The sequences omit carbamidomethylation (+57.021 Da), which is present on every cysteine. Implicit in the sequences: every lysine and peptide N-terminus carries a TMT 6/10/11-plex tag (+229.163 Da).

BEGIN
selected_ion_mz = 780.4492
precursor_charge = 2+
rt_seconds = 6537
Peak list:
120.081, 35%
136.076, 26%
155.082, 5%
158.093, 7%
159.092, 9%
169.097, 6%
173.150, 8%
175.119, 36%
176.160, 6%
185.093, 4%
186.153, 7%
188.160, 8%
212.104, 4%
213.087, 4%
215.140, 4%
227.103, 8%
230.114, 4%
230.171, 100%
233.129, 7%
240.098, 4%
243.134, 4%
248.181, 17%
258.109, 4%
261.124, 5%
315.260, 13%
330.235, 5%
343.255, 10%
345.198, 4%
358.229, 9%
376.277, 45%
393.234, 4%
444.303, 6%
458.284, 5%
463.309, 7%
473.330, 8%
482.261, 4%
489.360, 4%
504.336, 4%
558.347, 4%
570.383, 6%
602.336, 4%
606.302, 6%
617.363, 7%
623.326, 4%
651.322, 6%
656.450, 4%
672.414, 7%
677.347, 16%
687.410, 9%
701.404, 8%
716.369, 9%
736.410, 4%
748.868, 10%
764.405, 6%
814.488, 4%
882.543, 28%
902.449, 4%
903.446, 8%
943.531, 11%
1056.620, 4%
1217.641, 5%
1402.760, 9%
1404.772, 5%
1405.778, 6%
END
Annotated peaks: 175.119 [y_1+], 617.363 [y_5+], 1217.641 [y_10+], 343.255 [b_1+], 444.303 [b_2+], 701.404 [b_4+], 814.488 [b_5+], 943.531 [b_6+], 1056.620 [b_7+], 158.093 [y_1-NH3+], 315.260 [a_1+], 230.171 [cleaved tag]
Sequence: LTQELEILTDR - firm, 99%
Calculated mass: 1558.8769 Da | Matched intensity: 32% | Cleavages seen: 7 of 10 | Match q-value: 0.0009 | Protein: Guanylate cyclase soluble subunit beta-1 (Gucy1b1, O54865) | Protein positions: 365-375 | Stretches of unproven order: Q3-E4, L8-D10
Likely also present: QGFDPEIAALIR [z=2] - 656.450 [y_6+], 677.347 [b_4+], 882.543 [y_8+], 903.446 [b_6+]

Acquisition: Biological source: Mus musculus. Conditions of this sample: material: spinal cord, Triton X-100 insoluble fraction; extract: 0.5% Triton X-100 insoluble fraction. Digestion protease: trypsin. Data acquired on Orbitrap Fusion Lumos.